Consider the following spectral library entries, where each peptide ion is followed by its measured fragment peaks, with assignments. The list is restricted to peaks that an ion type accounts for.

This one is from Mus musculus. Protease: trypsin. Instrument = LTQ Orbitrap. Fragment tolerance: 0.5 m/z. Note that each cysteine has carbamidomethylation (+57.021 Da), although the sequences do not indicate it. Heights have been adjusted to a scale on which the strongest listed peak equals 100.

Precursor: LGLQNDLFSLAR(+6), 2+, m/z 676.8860
252.2 10 [y2]
365.2 12 [y3]
452.3 54 [y4]
509.3 12 [b5-17]
526.3 18 [b5]
599.3 71 [y5]
620.4 8 [y11(2+)]
623.3 10 [b6-18]
624.2 17 [b6-17]
641.2 21 [b6]
712.3 29 [y6]
827.3 21 [y7]
941.4 100 [y8]
942.4 8 [y8 isotope]
1052.4 8 [y9-17]
1069.7 29 [y9]
Assignment confidence: confident, 99%